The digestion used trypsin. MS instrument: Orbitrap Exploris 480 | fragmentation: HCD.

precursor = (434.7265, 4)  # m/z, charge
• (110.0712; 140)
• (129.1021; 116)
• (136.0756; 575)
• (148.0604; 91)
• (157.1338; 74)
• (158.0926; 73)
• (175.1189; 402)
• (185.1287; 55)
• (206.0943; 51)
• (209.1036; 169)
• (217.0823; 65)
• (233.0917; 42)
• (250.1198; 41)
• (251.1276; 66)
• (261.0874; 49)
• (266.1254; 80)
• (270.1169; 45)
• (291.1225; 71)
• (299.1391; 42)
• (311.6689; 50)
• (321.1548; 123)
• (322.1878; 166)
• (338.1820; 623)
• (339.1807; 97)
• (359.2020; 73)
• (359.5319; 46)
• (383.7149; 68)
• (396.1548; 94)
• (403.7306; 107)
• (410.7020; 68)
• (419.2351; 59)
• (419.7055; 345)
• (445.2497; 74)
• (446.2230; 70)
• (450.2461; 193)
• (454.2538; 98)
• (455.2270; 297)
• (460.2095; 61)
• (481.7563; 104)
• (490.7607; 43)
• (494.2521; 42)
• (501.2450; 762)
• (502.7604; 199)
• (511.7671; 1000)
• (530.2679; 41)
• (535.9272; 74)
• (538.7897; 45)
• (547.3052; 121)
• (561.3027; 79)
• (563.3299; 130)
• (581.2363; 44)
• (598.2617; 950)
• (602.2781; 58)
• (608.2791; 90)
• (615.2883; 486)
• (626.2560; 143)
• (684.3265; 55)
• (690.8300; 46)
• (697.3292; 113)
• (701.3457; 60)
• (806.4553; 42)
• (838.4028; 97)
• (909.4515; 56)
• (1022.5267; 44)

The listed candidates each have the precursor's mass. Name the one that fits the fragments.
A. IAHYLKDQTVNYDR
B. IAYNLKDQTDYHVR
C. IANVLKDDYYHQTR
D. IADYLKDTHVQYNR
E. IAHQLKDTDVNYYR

Option: E; peptide: IAHQLKDTDVNYYR.

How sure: high
Fragment assignments: imm. H 110.0712, imm. Y 136.0756, a_2 157.1338, y_1-17 158.0926, y_1 175.1189, b_2 185.1287, AH internal 209.1036, DT internal 217.0823, y_3^2 251.1276, HQ internal 266.1254, y_2-17 321.1548, b_3 322.1878, y_2 338.1820, b_7^2 403.7306, b_8-18^2 445.2497, b_4 450.2461, b_8^2 454.2538, y_3 501.2450, b_9-18^2 502.7604, b_9^2 511.7671, b_10^2 561.3027, b_5 563.3299, y_4-17 598.2617, y_4 615.2883, y_5-17 697.3292, b_7 806.4553, b_9 1022.5267